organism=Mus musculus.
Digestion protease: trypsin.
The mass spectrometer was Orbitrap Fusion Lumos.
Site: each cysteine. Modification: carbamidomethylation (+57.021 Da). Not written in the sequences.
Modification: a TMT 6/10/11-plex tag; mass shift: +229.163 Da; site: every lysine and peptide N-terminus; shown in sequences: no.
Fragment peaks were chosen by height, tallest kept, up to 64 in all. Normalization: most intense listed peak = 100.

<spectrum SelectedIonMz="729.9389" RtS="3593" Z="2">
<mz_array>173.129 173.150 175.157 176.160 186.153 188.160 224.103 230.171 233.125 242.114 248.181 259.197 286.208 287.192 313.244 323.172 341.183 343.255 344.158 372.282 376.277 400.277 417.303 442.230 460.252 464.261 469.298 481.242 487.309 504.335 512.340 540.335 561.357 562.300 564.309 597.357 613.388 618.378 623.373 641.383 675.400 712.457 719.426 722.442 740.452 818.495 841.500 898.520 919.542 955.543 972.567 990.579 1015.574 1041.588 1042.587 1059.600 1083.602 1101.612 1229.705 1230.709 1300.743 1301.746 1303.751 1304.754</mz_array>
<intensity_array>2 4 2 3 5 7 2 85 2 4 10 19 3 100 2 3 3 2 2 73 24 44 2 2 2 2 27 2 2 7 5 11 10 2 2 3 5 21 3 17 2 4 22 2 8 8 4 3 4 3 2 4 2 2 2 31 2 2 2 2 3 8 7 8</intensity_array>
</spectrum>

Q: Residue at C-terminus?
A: K, that is, lysine.

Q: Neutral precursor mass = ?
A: Evaluating 2 × (m/z − 1.00728) gives 1457.863 Da.

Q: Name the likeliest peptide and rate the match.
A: {"GLS[-18.0106]ATVTGGQK": "90%"}

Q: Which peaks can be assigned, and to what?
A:
- internal-S[-18.0106]AT-H2O, 224.103
- whole tag, 230.171
- internal-S[-18.0106]AT, 242.114
- a1, 259.197
- b1, 287.192
- internal-S[-18.0106]ATV, 341.183
- internal-TGGQ, 344.158
- a2, 372.282
- y1, 376.277
- b2, 400.277
- b3, 469.298
- y2-NH3, 487.309
- y2, 504.335
- a4, 512.340
- b4, 540.335
- y3, 561.357
- a5, 613.388
- y4, 618.378
- b5-H2O, 623.373
- b5, 641.383
- a6, 712.457
- y5, 719.426
- b6-H2O, 722.442
- b6, 740.452
- y6, 818.495
- b7, 841.500
- b8, 898.520
- y7, 919.542
- b9, 955.543
- y8-H2O, 972.567
- y8, 990.579
- y9-H2O, 1041.588
- y9-H2O M+1, 1042.587
- y9, 1059.600
- b10, 1083.602

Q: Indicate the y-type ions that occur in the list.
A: y1, y2, y3, y4, y5, y6, y7, y8 and y9.

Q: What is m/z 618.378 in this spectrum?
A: You are looking at y4 at m/z 618.378, which corresponds to the last 4 residues (GGQK), charge 1+.

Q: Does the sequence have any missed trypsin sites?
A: Zero.